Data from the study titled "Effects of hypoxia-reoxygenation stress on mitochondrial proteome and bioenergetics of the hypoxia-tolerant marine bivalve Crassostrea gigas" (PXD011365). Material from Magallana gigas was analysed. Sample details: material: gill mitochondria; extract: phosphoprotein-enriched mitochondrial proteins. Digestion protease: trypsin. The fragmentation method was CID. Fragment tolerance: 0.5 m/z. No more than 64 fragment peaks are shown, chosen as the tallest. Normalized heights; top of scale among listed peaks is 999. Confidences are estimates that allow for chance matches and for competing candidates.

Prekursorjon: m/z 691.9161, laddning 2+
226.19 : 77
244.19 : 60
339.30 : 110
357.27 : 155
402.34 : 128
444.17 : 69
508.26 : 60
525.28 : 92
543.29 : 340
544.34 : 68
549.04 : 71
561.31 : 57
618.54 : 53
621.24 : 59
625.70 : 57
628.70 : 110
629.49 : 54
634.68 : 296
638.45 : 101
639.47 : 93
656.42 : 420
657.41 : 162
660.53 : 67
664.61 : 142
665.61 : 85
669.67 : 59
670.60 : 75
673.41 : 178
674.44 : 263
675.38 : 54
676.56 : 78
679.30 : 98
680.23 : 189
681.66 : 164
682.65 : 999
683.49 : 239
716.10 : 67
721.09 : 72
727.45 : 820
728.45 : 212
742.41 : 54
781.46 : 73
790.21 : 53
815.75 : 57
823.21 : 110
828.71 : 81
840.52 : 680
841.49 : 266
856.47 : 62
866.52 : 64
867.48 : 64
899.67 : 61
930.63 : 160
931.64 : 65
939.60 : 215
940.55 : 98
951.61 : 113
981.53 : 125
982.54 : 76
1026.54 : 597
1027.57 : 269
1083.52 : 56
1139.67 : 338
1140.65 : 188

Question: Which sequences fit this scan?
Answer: DKLSVLPLDAAIK [confident]

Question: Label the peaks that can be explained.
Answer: b2-18 226.19; b2 244.19; b3-18 339.30; b3 357.27; y4 402.34; b4 444.17; b5-18 525.28; b5 543.29; b5 13C 544.34; y12^2+ 634.68; b6-18 638.45; b6 656.42; b6 13C 657.41; parent-18^2+ 682.65; y7 727.45; y7 13C 728.45; y8 840.52; y8 13C 841.49; b8 866.52; y9 939.60; y9 13C 940.55; b9 981.53; b9 13C 982.54; y10 1026.54; y10 13C 1027.57; y11 1139.67; y11 13C 1140.65

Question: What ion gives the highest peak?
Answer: Ion: parent-18^2+. m/z: 682.65. Corresponds to the whole peptide after loss of water.

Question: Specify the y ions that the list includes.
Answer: y4, y7, y8, y9, y10, y11 and y12.

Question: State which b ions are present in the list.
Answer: b2, b3, b4, b5, b6, b8 and b9.

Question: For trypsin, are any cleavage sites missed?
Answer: 1, located after K2.